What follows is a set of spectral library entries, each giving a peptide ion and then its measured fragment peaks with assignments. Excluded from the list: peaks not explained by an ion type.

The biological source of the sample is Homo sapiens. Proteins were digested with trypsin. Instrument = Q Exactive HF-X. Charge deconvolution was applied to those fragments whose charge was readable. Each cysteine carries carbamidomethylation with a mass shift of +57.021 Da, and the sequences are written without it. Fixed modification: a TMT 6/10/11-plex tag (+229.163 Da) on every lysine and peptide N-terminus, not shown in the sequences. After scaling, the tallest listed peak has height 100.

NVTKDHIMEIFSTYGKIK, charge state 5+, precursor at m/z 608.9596
102.0551	3	Imm-E
104.0530	2	Imm-M
110.0715	17	Imm-H
120.0810	15	Imm-F
136.0760	5	Imm-Y
217.1375	1	IM-CO internal
230.1709	18	whole tag
233.0961	2	ME-CO internal
245.1326	1	IM internal
261.0911	6	ME internal
344.2141	2	b1
374.1751	2	IME internal
376.2766	18	y1
415.2870	1	a2
443.2820	2	b2
489.3609	4	y2
846.6196	2	y3
901.5888	5	b4
903.6411	15	y4
1016.6167	73	b5
1066.7083	15	y5
1125.6808	37	a6
1135.6646	5	b6-H2O
1153.6760	100	b6
1167.7535	14	y6
1238.7649	10	a7
1254.7854	32	y7
1266.7603	25	b7
1369.8070	1	a8
1383.8496	1	y8-H2O
1397.8003	13	b8
1401.8547	27	y8
1498.8477	6	a9
1514.9388	6	y9
1526.8439	34	b9
1625.9681	2	y10-H2O
1639.9266	3	b10
1643.9823	6	y10
1775.0240	4	y11
Chance of being right: 99%

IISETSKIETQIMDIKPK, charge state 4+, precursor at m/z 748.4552
101.0712	4	Imm-Q
102.0553	6	Imm-E
104.0531	3	Imm-M
230.1711	100	whole tag
315.2606	10	a1
343.2555	17	b1
376.2770	20	y1
456.3402	6	b2
473.3314	43	y2
543.3712	2	b3
672.4169	3	b4
717.4219	2	MDIK internal
830.5885	7	y3
943.6743	37	y4
1058.7017	5	y5
1189.7496	7	y6
1217.7551	7	b7
1302.8323	2	y7
1312.8289	6	b8-H2O
1330.8406	6	b8
1459.8829	9	b9
1532.9402	4	a10
1560.9302	4	b10
1660.9904	6	y10
1688.9906	13	b11
1802.0731	3	b12
2048.1450	17	b14
2161.2241	2	b15
2319.3901	3	y14
2518.4875	10	b16
2535.4778	2	y16
2648.5637	5	y17
2990.8076	82	prec
Chance of being right: 99%

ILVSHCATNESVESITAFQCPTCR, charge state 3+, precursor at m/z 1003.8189
110.0715	42	Imm-H
120.0811	7	Imm-F
133.0434	18	Imm-C(cam)
158.0929	4	y1-NH3
159.1133	4	VS-CO internal
173.0926	4	AT internal
175.1195	20	y1
187.1083	3	VS internal
199.0718	6	ES-H2O internal
201.1240	3	SI internal
204.0807	4	CA-CO internal
216.0986	6	TN internal
217.0826	4	ES internal
225.0989	4	SH internal
230.1709	27	whole tag
232.0758	9	CA internal
244.0935	7	NE internal
276.1352	7	FQ internal
313.1153	8	NES-H2O internal
315.1130	7	CAT-H2O internal
315.2603	10	a1
318.1239	8	y2-NH3
331.1258	4	NES internal
333.1237	6	CAT internal
335.1506	7	y2
341.1286	4	CPT-H2O internal
343.2553	26	b1
345.1418	4	TNE internal
359.1393	7	CPT internal
456.3394	32	b2
516.2246	25	y4-NH3
527.4133	3	a3
533.2516	40	y4
555.4084	44	b3
624.4302	14	b4-H2O
642.4409	68	b4
676.2560	12	y5-NH3
693.2827	29	y5
751.5051	34	a5
761.4890	25	b5-H2O
779.4999	71	b5
804.3150	7	y6-NH3
821.3413	21	y6
911.5359	71	a6
921.5182	3	b6-H2O
939.5309	100	b6
968.4105	39	y7
982.5738	8	a7
1010.5683	66	b7
1039.4479	39	y8
1083.6211	8	a8
1093.6058	66	b8-H2O
1111.6165	31	b8
1140.4958	74	y9
1197.6650	9	a9
1207.6458	26	b9-H2O
1225.6578	55	b9
1253.5797	19	y10
1326.7073	16	a10
1336.6862	16	b10-H2O
1340.6115	38	y11
1354.7021	85	b10
1413.7402	9	a11
1423.7227	98	b11-H2O
1441.7347	54	b11
1451.6403	7	y12-H2O
1469.6545	40	y12
1512.8104	6	a12
1522.7924	29	b12-H2O
1540.8044	9	b12
1568.7230	13	y13
1652.8281	7	b13-NH3
1655.7545	15	y14
1669.8470	21	b13
1738.8680	23	b14-H2O
1756.8785	9	b14
Chance of being right: 99%

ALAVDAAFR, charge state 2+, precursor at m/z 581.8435
112.0872	5	Imm-R-NH3
120.0812	68	Imm-F
157.1090	3	y1-H2O
158.0930	16	y1-NH3
175.1196	55	y1
230.1711	100	whole tag
273.2135	13	a1
301.2084	21	b1
305.1618	14	y2-NH3
322.1885	4	y2
357.1774	3	AVDA internal
376.1992	3	y3-NH3
414.2925	15	b2
457.3359	3	a3
464.2630	44	y4
485.3300	19	b3
556.4025	2	a4
579.2888	2	y5
584.3939	10	b4
699.4259	33	b5
749.3963	5	y7
770.4641	13	b6
841.4988	6	b7
862.4809	6	y8
1162.6823	36	prec
Chance of being right: 99%

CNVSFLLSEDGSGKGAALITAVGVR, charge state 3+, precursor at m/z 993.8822
112.0871	4	Imm-R-NH3
120.0810	19	Imm-F
133.0432	10	Imm-C(cam)
158.0928	9	y1-NH3
175.1194	35	y1
230.1708	100	whole tag
331.2093	7	y3
362.2064	10	a1
390.2010	17	b1
476.2509	4	a2
504.2447	19	b2
575.3182	12	a3
602.3633	6	y6
603.3135	14	b3
672.3361	4	b4-H2O
690.3459	11	b4
819.4026	6	b5-H2O
837.4156	15	b5
899.5704	5	y9
1027.6282	10	y11
1063.5828	11	b7
1394.6791	7	b10
1441.9062	9	y13
1585.9633	50	y15
1700.9908	7	y16
Chance of being right: 99%

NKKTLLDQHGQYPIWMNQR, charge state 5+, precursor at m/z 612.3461
101.0712	5	Imm-Q
104.0530	2	Imm-M
110.0716	35	Imm-H
136.0762	13	Imm-Y
158.0929	2	y1-NH3
159.0922	12	Imm-W
175.1196	8	y1
183.1499	9	PI-CO internal
186.0880	3	GQ internal
195.0883	2	HG internal
211.1448	3	PI internal
230.1711	13	whole tag
243.1096	1	NQ internal
266.1256	1	QH internal
286.1519	2	y2-NH3
303.1785	2	y2
323.1476	3	QHG internal
397.2252	2	PIW internal
400.1951	3	y3-NH3
417.2217	5	y3
531.2350	1	y4-NH3
548.2625	12	y4
717.3158	3	y5-NH3
734.3430	29	y5
847.4279	7	y6
927.4562	1	y7-NH3
944.4807	25	y7
1107.5439	3	y8
1244.8691	3	a5
1272.8650	7	b5
1385.9490	5	b6
1500.9768	100	b7
1601.0420	15	a8
1611.0228	2	b8-H2O
1629.0356	66	b8
1738.0986	18	a9
1748.0767	2	b9-H2O
1766.0955	17	b9
1795.1232	2	a10
1805.0985	3	b10-H2O
1823.1176	43	b10
1923.1814	20	a11
1933.1624	2	b11-H2O
1951.1760	42	b11
2086.2434	6	a12
2096.2288	1	b12-H2O
2114.2419	4	b12
Chance of being right: 99%